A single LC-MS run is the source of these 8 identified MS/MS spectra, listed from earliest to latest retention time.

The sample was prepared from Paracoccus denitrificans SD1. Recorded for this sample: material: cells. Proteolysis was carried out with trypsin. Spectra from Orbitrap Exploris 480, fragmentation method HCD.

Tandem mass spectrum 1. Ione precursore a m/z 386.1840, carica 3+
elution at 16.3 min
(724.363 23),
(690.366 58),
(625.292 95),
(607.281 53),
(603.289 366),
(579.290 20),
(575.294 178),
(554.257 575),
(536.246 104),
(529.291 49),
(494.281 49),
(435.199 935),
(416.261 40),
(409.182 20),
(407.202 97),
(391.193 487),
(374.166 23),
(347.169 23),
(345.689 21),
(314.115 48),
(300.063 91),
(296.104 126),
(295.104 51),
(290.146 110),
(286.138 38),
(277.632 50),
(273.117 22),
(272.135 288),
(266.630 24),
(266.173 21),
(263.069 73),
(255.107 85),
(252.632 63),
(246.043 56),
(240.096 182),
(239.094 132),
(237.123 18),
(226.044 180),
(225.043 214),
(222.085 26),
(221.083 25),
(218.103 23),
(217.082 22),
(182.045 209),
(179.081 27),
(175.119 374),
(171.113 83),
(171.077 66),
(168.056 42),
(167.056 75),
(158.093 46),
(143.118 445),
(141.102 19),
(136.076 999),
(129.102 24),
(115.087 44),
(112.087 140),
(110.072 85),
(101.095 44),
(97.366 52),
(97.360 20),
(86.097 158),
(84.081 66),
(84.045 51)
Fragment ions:
175.12,y1
290.15,y2
391.19,y3
554.26,y4
277.63,y4++
625.29,y5
272.14,b2
435.20,b3
218.10,b3++
266.63,b4++
603.29,b5
158.09,y1-NH3
273.12,y2-NH3
374.17,y3-NH3
536.25,y4-H2O
607.28,y5-H2O
255.11,b2-NH3
407.20,a3
575.29,a5
217.08,int(TD)
112.09,imm R-NH3
136.08,imm Y
Best hit: DRYPAYTDR
Chance of being right: 99%
Competing matches: -
Mods: none | Cleavages seen: 7 of 8 | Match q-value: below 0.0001

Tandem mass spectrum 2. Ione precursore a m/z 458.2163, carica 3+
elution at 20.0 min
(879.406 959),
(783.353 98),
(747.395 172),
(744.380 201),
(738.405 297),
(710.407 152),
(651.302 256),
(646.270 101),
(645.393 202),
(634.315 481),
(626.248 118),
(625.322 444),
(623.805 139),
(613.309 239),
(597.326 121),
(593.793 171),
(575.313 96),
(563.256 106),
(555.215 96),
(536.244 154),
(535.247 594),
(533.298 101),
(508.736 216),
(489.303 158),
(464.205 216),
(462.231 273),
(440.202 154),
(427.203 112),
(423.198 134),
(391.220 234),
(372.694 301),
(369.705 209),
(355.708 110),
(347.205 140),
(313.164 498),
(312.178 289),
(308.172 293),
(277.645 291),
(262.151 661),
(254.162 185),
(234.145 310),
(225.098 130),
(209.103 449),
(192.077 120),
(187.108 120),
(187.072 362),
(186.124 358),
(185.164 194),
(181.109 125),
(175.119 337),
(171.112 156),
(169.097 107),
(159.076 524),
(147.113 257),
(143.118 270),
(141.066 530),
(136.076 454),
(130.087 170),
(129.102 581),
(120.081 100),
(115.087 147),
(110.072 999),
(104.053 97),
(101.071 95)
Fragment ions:
147.11,y1
234.15,y2
879.41,y8
508.74,y9++
593.79,y11++
651.30,y12++
187.07,b2
129.10,y1-H2O
130.09,y1-NH3
535.25,y10-H2O++
159.08,a2
308.17,int(VAH)
423.20,int(DVAH)
646.27,int(PCSQMV)
101.07,imm Q
104.05,imm M
110.07,imm H
Best hit: ADVAHPCSQMVSK
Chance of being right: 90%
Competing matches: -
Looks chimeric with: RPHYAIVASDSR (3+, m/z 457.91): y1 175.12, b2 254.16, y2 262.15, b3 391.22, b5 625.32, y6 634.32, b6 738.41, y7 747.40

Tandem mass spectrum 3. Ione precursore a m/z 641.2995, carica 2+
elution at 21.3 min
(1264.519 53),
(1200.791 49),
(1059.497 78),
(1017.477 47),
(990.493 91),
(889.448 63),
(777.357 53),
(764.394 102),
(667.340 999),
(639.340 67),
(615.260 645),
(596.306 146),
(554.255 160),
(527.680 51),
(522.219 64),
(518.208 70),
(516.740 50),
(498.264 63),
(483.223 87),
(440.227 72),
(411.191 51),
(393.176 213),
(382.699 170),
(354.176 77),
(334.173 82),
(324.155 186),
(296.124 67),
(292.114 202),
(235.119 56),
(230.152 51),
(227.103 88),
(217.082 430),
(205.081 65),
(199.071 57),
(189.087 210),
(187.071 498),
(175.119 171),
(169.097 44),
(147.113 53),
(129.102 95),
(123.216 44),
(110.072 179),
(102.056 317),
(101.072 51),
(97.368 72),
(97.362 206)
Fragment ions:
205.08,y2
292.11,y3
518.21,y5
615.26,y6
596.31,b5
667.34,b6
764.39,b7
990.49,b9
187.07,y2-H2O
1059.50,b10-H2O
169.10,int(AP)
189.09,int(ES-CO)
199.07,int(ES-H2O)
217.08,int(ES)
227.10,int(PE)
324.16,int(PPE)
354.18,int(PQQ)
483.22,int(PQQE)
554.26,int(PQQEA)
101.07,imm Q
102.06,imm E
Best hit: LPQQEAPPESEG
Chance of being right: 90%
Competing matches: -
Mods: none | Cleavages seen: 5 of 11 | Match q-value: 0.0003

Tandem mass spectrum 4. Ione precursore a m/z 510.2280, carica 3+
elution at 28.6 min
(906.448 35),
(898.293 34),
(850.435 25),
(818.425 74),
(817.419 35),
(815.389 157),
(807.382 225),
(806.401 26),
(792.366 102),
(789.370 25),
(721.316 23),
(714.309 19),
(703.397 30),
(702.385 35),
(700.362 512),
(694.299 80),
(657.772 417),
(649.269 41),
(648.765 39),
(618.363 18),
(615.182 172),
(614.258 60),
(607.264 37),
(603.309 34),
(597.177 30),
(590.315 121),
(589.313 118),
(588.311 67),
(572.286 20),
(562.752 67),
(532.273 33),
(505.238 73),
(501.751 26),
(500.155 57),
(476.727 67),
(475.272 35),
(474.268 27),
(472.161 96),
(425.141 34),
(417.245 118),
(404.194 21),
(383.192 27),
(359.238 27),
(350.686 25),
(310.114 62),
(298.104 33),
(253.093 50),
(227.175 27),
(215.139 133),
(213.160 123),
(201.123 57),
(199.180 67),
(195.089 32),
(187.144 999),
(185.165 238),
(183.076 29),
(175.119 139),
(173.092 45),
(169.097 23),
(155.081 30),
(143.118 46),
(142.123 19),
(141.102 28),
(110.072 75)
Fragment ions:
175.12,y1
417.25,y3
532.27,y4
603.31,y5
700.36,y6
350.69,y6++
815.39,y7
476.73,y8++
505.24,y9++
562.75,y10++
614.26,y11++
657.77,y12++
714.31,y13++
215.14,b2
648.77,y12-H2O++
187.14,a2
141.10,int(PA-CO)
169.10,int(PA)
195.09,int(GH)
201.12,int(LS)
253.09,int(HD)
310.11,int(DGH)
425.14,int(DGHD)
110.07,imm H
649.27,y12-H2O++ 13C
Best hit: TLSCDGHDPADIER
Chance of being right: 90%
Competing matches: -

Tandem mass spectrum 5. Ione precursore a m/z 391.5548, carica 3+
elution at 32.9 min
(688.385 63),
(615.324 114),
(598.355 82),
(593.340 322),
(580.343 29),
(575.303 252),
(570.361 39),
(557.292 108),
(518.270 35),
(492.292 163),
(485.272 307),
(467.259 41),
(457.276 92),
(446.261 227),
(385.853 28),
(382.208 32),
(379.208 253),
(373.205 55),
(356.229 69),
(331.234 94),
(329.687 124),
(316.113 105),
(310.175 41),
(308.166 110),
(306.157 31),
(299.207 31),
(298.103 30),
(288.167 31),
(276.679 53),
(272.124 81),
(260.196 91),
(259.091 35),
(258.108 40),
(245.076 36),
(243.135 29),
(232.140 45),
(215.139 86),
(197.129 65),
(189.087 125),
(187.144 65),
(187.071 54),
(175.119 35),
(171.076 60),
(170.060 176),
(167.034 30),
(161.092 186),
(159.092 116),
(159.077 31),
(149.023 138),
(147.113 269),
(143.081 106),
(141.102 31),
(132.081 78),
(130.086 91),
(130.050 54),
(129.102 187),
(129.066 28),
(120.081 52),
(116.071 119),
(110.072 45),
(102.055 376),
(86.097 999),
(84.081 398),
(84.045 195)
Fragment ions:
147.11,y1
260.20,y2
331.23,y3
446.26,y4
575.30,y5
688.39,y6
299.21,b3
356.23,b4
485.27,b5
598.36,b6
129.10,y1-H2O
130.09,y1-NH3
557.29,y5-H2O
141.10,b3-H2O++
467.26,b5-H2O
580.34,b6-H2O
457.28,a5
570.36,a6
258.11,int(AGE)
298.10,int(EDA-H2O)
316.11,int(EDA)
84.05,imm E-H2O
84.08,imm K-NH3
86.10,imm L/I
102.06,imm E
Best hit: KVAGELEDAIK
Chance of being right: 99%
Competing matches: -
Mods: none | Cleavages seen: 8 of 10 | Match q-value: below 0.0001

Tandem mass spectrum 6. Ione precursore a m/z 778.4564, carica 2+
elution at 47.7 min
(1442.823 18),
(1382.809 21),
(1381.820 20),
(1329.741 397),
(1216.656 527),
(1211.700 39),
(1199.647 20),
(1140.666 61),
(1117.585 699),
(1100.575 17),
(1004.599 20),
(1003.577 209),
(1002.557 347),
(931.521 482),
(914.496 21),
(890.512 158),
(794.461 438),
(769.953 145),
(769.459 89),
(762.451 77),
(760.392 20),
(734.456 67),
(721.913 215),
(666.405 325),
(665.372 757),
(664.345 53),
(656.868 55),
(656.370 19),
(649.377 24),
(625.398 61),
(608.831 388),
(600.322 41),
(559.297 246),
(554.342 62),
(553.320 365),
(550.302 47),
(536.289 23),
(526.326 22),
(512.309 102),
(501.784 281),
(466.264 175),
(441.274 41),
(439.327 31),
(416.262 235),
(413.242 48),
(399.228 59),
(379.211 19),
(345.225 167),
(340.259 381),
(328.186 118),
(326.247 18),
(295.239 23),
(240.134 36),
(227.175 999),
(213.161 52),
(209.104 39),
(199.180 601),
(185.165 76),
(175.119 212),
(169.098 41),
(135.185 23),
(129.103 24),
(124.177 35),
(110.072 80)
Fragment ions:
175.12,y1
345.23,y3
416.26,y4
553.32,y5
666.41,y6
794.46,y7
931.52,y8
466.26,y8++
1002.56,y9
501.78,y9++
1117.59,y10
559.30,y10++
1216.66,y11
608.83,y11++
1329.74,y12
665.37,y12++
1442.82,y13
721.91,y13++
227.18,b2
340.26,b3
439.33,b4
762.45,b7
890.51,b8
1211.70,b11
536.29,y5-NH3
649.38,y6-NH3
914.50,y8-NH3
600.32,y11-NH3++
656.37,y12-H2O++
199.18,a2
734.46,a7
185.17,int(IV-CO)
209.10,int(AH)
213.16,int(IV)
328.19,int(IVD)
379.21,int(HQI)
441.27,int(IIVD)
110.07,imm H
Best hit: IIIVDAHQIHAGIR
Chance of being right: 99%
Competing matches: -
Mods: none | Cleavages seen: 12 of 13 | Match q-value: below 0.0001

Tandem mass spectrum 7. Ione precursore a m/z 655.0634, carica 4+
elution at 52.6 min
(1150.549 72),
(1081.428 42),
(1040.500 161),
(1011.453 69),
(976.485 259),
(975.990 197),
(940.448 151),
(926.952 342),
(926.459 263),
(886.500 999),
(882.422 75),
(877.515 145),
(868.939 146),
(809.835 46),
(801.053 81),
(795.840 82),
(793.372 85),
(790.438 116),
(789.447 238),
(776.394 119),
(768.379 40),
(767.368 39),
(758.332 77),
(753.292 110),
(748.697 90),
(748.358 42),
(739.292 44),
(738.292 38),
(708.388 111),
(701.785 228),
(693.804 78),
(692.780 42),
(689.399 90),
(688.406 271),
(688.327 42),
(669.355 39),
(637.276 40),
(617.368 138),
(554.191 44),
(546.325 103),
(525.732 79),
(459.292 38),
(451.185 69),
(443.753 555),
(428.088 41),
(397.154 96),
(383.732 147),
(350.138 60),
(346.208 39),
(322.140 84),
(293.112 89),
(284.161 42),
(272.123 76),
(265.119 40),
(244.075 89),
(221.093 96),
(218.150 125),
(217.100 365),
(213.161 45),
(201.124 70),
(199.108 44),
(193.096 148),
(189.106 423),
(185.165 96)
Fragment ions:
218.15,y2
346.21,y3
459.29,y4
546.33,y5
617.37,y6
688.41,y7
789.45,y8
886.50,y9
443.75,y9++
776.39,y14++
868.94,y16++
926.46,y17++
975.99,y18++
1040.50,y19++
748.36,y20+++
1150.55,y21++
767.37,y21+++
801.05,y22+++
217.10,b2
809.84,b14++
201.12,y2-NH3
189.11,a2
193.10,int(GY-CO)
199.11,int(PT)
221.09,int(GY)
265.12,int(YE-CO)
272.12,int(VDG)
293.11,int(YE)
322.14,int(TGY)
451.19,int(TGYE)
748.70,y20+++ 13C
976.49,y18++ 13C
Best hit: ICTGYEVDGQHYDHLPTAASLQAK
Chance of being right: 90%
Competing matches: -

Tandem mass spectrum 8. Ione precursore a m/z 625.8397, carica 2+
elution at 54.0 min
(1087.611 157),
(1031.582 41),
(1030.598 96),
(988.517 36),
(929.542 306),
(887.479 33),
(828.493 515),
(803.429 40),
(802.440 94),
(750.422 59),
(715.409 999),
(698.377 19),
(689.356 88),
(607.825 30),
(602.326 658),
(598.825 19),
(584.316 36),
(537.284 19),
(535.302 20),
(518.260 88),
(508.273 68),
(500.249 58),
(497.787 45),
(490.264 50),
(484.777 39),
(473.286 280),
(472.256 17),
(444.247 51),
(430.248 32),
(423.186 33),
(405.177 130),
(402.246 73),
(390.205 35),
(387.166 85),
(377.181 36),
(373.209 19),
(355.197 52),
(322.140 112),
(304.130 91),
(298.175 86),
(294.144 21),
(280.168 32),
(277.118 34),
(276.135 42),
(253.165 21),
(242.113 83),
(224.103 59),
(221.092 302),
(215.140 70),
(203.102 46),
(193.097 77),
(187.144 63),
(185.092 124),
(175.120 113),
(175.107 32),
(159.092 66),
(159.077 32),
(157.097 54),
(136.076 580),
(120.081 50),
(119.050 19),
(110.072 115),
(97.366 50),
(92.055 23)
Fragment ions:
175.12,y1
402.25,y3
473.29,y4
602.33,y5
715.41,y6
828.49,y7
929.54,y8
1030.60,y9
1087.61,y10
221.09,b2
322.14,b3
423.19,b4
584.32,y5-H2O
698.38,y6-NH3
535.30,y10-H2O++
304.13,b3-H2O
405.18,b4-H2O
518.26,b5-H2O
193.10,a2
294.14,a3
159.08,int(GT)
175.11,int(TT-CO)
185.09,int(TT-H2O)
187.14,int(TL-CO)
203.10,int(TT)
215.14,int(TL)
373.21,int(GTTL)
136.08,imm Y
Best hit: YGTTLLEANIR
Chance of being right: 99%
Competing matches: -
Mods: none | Cleavages seen: 9 of 10 | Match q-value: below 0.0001
Looks chimeric with: LRPPSAQHWLGTDALGR (3+, m/z 625.67): y7 689.36, b7 750.42, y8 802.44, b8 887.48, y9 988.52